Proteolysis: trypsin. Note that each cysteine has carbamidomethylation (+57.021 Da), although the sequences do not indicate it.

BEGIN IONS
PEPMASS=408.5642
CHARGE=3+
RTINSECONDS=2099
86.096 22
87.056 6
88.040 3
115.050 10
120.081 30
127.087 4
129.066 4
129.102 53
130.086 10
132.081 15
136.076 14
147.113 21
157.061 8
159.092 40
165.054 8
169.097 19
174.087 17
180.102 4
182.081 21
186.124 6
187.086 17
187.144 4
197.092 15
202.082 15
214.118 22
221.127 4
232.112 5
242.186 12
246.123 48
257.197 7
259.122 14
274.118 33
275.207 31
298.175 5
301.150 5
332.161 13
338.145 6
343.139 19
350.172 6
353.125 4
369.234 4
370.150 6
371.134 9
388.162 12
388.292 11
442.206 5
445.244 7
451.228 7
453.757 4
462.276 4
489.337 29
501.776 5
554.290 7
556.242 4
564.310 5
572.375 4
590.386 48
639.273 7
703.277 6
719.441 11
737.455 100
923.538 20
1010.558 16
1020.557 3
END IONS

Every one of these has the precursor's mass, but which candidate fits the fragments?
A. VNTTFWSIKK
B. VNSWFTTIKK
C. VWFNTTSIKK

Pick B, VNSWFTTIKK.

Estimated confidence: near certain
Peaks accounted for: 147.113 y1, 275.207 y2, 388.292 y3, 489.337 y4, 590.386 y5, 737.455 y6, 369.234 y6++, 923.538 y7, 462.276 y7++, 1010.558 y8, 214.118 b2, 301.150 b3, 129.102 y1-H2O, 130.086 y1-NH3, 257.197 y2-H2O, 572.375 y5-H2O, 719.441 y6-H2O, 453.757 y7-NH3++, 554.290 y9-NH3++, 197.092 b2-NH3, 186.124 a2, 174.087 internal NS-CO, 202.082 internal NS, 242.186 internal IK, 246.123 internal SW-CO, 274.118 internal SW, 332.161 internal FTT-H2O, 350.172 internal FTT, 370.150 internal NSW-H2O, 388.162 internal NSW, 86.096 imm. L/I, 87.056 imm. N, 120.081 imm. F, 159.092 imm. W